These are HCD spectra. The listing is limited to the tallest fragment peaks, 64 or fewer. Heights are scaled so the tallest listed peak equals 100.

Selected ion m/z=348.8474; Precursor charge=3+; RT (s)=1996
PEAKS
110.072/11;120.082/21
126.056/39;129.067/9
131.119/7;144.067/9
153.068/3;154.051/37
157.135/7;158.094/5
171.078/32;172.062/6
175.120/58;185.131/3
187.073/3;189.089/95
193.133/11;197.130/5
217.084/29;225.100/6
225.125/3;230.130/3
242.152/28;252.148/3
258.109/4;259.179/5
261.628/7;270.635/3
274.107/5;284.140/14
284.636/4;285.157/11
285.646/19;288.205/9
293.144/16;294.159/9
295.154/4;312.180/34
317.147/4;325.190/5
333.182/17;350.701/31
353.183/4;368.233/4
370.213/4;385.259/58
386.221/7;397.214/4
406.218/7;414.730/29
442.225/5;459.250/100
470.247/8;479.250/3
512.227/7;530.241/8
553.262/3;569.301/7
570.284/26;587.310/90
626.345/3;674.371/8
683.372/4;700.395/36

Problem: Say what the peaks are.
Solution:
- 175.120: y1
- 312.180: y2
- 459.250: y3
- 230.130: y3^2
- 587.310: y4
- 294.159: y4^2
- 700.395: y5
- 350.701: y5^2
- 386.221: y6^2
- 414.730: y7^2
- 479.250: y8^2
- 217.084: b2
- 274.107: b3
- 158.094: y1-NH3
- 295.154: y2-NH3
- 442.225: y3-NH3
- 569.301: y4-H2O
- 570.284: y4-NH3
- 285.646: y4-NH3^2
- 683.372: y5-NH3
- 406.218: y7-NH3^2
- 470.247: y8-H2O^2
- 189.089: a2
- 129.067: internal GA
- 157.135: internal AL-CO
- 185.131: internal AL
- 187.073: internal EG
- 242.152: internal LQ
- 258.109: internal EGA
- 370.213: internal GALQ
- 110.072: immonium H
- 120.082: immonium F

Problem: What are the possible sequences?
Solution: SEGALQFHR
How sure: very strong

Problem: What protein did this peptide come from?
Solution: Vasoactive intestinal polypeptide receptor 2 (VIPR2, P41587), residues 415 to 423.